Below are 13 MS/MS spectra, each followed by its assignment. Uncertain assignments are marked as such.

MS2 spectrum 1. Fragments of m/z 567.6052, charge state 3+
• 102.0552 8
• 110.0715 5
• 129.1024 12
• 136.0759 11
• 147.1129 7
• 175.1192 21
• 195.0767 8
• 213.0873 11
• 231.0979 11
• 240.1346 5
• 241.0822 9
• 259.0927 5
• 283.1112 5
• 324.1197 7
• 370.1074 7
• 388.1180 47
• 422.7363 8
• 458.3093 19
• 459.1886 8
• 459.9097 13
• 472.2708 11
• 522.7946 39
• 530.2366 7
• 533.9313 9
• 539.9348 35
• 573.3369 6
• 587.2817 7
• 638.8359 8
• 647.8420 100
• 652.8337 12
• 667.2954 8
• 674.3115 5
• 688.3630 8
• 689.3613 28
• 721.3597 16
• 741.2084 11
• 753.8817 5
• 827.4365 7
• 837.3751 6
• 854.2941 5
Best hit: EEM[Oxidation]YSTVRDDALVR with an M+1 precursor (prob. 0.99)
Residues the ladder does not order: Y4-S5, A11-V13
Assignments: 175.1192 is y1, 458.3093 is y4, 573.3369 is y5, 688.3630 is y6, 422.7363 is y7++, 472.2708 is y8++, 522.7946 is y9++, 647.8420 is y11++, 721.3597 is y12++, 259.0927 is b2, 827.4365 is y7-NH3, 638.8359 is y11-H2O++, 689.3613 is y12-CH4SO++, 241.0822 is b2-H2O, 388.1180 is b3-H2O, 102.0552 is a1, 231.0979 is a2, 136.0759 is immonium Y

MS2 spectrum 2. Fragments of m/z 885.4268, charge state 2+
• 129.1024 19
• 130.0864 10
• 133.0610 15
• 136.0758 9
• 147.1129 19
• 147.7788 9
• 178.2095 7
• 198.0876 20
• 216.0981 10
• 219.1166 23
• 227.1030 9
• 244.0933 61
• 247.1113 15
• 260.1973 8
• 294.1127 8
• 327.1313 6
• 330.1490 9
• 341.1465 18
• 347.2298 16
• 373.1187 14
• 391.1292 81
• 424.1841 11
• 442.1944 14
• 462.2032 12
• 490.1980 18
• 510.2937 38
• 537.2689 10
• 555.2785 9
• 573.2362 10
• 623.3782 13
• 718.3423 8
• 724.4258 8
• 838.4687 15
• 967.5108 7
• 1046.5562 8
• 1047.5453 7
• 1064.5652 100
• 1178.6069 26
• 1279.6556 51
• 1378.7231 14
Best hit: no reliable match

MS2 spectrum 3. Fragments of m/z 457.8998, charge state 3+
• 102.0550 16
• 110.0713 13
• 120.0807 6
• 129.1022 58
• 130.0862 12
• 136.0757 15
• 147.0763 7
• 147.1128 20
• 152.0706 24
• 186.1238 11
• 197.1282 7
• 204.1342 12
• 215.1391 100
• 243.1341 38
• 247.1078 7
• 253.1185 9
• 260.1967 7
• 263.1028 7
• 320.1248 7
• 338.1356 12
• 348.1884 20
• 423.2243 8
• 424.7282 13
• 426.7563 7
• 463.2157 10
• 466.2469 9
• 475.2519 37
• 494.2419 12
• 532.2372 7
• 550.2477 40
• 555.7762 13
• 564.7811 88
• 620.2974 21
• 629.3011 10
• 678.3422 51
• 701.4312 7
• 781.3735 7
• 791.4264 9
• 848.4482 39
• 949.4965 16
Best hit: none found

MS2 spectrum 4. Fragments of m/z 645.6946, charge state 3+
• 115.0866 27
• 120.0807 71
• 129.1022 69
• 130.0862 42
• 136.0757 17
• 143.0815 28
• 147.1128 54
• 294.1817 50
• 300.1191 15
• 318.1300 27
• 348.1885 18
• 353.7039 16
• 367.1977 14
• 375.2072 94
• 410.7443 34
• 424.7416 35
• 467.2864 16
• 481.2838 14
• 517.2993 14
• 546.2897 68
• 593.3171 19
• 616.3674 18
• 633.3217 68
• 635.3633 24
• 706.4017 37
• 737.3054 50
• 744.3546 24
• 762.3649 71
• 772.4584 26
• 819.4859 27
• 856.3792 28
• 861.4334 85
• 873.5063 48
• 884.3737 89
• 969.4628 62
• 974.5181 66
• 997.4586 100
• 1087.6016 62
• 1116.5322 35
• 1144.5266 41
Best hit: [Acetyl]-VLKN[Deamidated]HNVLIVESPTGSGK (prob. 0.80); [Acetyl]-VLKNHN[Deamidated]VLIVESPTGSGK (prob. 0.05)
The doubt is over which residue is modified.
Assignments, assuming the first: 147.1128 is y1, 348.1885 is y4, 546.2897 is y6, 633.3217 is y7, 762.3649 is y8, 861.4334 is y9, 974.5181 is y10, 1087.6016 is y11, 129.1022 is y1-H2O, 130.0862 is y1-NH3, 744.3546 is y8-H2O

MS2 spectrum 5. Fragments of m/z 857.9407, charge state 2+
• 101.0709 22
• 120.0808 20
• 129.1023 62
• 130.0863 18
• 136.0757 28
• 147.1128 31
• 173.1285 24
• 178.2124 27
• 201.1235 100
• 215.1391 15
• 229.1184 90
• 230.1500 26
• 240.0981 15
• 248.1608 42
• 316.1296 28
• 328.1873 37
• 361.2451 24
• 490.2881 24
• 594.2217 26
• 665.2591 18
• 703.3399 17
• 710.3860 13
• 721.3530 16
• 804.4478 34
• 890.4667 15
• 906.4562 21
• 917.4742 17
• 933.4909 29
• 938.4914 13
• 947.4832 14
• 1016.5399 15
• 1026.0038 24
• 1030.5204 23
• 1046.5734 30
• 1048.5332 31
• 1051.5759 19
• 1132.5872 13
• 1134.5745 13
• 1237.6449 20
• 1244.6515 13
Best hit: unknown

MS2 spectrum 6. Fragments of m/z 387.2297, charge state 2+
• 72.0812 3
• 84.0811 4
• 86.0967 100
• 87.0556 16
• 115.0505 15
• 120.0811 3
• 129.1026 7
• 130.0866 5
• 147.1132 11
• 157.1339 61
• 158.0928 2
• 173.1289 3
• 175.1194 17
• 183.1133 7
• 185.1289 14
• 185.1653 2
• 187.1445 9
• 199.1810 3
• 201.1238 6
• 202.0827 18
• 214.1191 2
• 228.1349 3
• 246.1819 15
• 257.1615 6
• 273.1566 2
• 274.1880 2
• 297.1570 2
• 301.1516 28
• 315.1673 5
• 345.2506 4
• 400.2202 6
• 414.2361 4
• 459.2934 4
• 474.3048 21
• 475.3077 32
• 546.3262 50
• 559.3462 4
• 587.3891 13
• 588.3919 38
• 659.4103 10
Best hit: [Acetyl]-AISNVVK with an M+1 precursor (prob. 0.90)
Residues the ladder does not order: none
Assignments: 147.1132 is y1, 246.1819 is y2, 345.2506 is y3, 459.2934 is y4, 546.3262 is y5, 659.4103 is y6, 129.1026 is y1-H2O, 130.0866 is y1-NH3, 297.1570 is int ISN-H2O, 301.1516 is int SNV, 315.1673 is int ISN, 400.2202 is int SNVV, 414.2361 is int ISNV, 72.0812 is immonium V, 84.0811 is immonium K-NH3, 86.0967 is immonium L/I, 87.0556 is immonium N

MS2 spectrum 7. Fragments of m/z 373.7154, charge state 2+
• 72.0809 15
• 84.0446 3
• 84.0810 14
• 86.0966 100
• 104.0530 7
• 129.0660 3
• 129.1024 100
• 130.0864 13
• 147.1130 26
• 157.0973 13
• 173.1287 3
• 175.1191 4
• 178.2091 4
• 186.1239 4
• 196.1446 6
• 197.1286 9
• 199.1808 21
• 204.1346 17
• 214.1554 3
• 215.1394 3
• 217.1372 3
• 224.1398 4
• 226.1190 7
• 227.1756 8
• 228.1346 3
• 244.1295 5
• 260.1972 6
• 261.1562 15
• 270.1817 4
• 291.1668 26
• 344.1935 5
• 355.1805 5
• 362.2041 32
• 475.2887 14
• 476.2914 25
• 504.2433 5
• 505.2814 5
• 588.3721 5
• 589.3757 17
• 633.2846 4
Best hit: [Acetyl]-QVIASGK with an M+2 precursor (prob. 0.75); [Acetyl]-Q[Deamidated]VIASGK with an M+1 precursor (prob. 0.10)
Deamidation and a 13C precursor both add about 1 Da.
Assignments, assuming the first: 147.1130 is y1, 204.1346 is y2, 291.1668 is y3, 362.2041 is y4, 475.2887 is y5, 129.1024 is y1-H2O, 130.0864 is y1-NH3, 186.1239 is y2-H2O, 344.1935 is y4-H2O, 72.0809 is immonium V, 84.0446 is immonium Q-NH3, 84.0810 is immonium K-NH3, 86.0966 is immonium L/I

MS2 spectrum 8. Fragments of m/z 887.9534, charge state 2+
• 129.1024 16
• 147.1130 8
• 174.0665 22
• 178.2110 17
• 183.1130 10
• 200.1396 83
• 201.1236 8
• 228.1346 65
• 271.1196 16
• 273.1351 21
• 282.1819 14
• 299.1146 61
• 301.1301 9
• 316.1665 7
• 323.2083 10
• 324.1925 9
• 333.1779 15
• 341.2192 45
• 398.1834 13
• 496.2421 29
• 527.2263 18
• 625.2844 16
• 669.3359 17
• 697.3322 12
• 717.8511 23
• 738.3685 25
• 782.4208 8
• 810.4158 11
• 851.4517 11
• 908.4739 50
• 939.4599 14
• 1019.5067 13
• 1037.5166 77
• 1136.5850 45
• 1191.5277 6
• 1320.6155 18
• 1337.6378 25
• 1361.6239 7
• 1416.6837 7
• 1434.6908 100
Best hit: none found

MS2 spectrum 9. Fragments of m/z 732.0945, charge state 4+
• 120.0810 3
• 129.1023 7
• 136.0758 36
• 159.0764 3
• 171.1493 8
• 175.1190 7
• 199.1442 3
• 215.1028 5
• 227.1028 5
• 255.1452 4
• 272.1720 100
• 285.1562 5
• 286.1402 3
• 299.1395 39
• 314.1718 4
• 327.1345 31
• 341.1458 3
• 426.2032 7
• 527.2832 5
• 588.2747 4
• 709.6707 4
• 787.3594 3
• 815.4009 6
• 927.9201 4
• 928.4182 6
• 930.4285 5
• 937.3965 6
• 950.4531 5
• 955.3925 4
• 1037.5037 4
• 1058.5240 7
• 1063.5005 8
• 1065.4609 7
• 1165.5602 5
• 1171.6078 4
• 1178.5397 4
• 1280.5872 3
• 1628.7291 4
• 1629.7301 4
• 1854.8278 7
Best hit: no confident match

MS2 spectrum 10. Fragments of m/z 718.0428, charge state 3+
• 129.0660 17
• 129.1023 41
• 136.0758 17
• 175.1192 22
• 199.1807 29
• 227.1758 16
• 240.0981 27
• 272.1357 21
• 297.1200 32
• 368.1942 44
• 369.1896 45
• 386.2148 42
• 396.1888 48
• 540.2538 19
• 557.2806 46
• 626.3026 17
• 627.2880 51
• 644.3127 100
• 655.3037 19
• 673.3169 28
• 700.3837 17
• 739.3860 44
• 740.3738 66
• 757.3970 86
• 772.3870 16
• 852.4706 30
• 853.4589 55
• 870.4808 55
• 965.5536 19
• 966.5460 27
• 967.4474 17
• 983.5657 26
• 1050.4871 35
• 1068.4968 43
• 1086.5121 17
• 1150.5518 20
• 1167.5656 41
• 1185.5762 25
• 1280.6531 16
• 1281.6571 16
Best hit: [Glu->pyro-Glu]-EQGVVNDKDTVIIISGNPNR with an M+2 precursor (prob. 0.90)
Residues the ladder does not order: E1-Q2, V5-D9, G16-N17, P18-N19
Assignments: 175.1192 is y1, 386.2148 is y3, 557.2806 is y5, 644.3127 is y6, 757.3970 is y7, 870.4808 is y8, 983.5657 is y9, 240.0981 is b2, 297.1200 is b3, 396.1888 is b4, 967.4474 is b9, 1068.4968 is b10, 1167.5656 is b11, 1280.6531 is b12, 272.1357 is y2-NH3, 369.1896 is y3-NH3, 540.2538 is y5-NH3, 626.3026 is y6-H2O, 627.2880 is y6-NH3, 739.3860 is y7-H2O, 740.3738 is y7-NH3, 852.4706 is y8-H2O, 853.4589 is y8-NH3, 965.5536 is y9-H2O, 966.5460 is y9-NH3, 1050.4871 is b10-H2O, 368.1942 is a4, 199.1807 is int II-CO, 227.1758 is int II, 1281.6571 is b12 isotope

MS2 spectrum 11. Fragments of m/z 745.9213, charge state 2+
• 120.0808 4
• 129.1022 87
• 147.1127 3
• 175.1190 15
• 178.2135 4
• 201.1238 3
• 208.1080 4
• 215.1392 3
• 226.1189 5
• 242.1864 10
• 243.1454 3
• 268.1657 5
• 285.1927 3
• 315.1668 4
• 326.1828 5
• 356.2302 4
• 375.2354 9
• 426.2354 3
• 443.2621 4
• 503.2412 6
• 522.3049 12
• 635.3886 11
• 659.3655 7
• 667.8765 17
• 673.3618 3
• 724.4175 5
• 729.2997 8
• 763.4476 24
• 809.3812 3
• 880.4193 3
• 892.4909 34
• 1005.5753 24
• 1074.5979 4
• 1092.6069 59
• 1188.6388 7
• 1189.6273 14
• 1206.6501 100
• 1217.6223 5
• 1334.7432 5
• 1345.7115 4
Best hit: [Acetyl]-IKNSLEQLFSIR with an M+1 precursor (prob. 0.99)
Residues the ladder does not order: S10-I11
Assignments: 175.1190 is y1, 375.2354 is y3, 522.3049 is y4, 635.3886 is y5, 763.4476 is y6, 892.4909 is y7, 1005.5753 is y8, 1092.6069 is y9, 1206.6501 is y10, 1334.7432 is y11, 667.8765 is y11++, 1074.5979 is y9-H2O, 1188.6388 is y10-H2O, 1189.6273 is y10-NH3, 659.3655 is y11-NH3++, 201.1238 is int SL, 243.1454 is int KN, 315.1668 is int NSL, 443.2621 is int KNSL, 120.0808 is immonium F

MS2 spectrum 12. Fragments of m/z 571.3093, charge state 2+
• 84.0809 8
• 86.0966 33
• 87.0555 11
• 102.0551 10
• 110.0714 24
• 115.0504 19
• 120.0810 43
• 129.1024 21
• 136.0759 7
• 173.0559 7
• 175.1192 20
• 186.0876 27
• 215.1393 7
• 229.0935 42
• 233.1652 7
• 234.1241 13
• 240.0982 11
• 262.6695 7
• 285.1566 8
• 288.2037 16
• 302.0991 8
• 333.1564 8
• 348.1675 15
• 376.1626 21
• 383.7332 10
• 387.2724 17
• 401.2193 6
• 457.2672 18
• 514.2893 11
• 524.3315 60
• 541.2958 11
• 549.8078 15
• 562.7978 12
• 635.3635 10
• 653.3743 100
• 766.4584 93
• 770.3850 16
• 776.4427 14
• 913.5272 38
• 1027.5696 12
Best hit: [Acetyl]-AN[Deamidated]FLEHVLR (prob. 0.45); [Acetyl]-ANFLEHVLR with an M+1 precursor (prob. 0.45)
Deamidation and a 13C precursor both add about 1 Da.
Assignments, assuming the first: 175.1192 is y1, 288.2037 is y2, 387.2724 is y3, 524.3315 is y4, 262.6695 is y4++, 653.3743 is y5, 766.4584 is y6, 383.7332 is y6++, 913.5272 is y7, 457.2672 is y7++, 635.3635 is y5-H2O, 86.0966 is immonium L/I, 102.0551 is immonium E, 110.0714 is immonium H, 120.0810 is immonium F

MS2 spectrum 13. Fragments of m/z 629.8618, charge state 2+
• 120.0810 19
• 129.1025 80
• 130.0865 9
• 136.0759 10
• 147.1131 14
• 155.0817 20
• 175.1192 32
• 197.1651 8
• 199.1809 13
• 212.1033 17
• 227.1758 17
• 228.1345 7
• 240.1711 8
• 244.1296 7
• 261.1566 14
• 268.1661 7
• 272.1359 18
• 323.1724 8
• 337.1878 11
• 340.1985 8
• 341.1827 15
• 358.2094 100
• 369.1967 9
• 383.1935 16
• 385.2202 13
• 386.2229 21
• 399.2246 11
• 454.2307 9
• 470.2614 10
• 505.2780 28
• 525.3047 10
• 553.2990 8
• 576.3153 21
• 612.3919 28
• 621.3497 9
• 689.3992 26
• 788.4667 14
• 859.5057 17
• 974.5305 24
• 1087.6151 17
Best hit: none found

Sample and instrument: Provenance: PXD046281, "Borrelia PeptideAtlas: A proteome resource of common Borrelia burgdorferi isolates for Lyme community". The sample was prepared from Borreliella burgdorferi.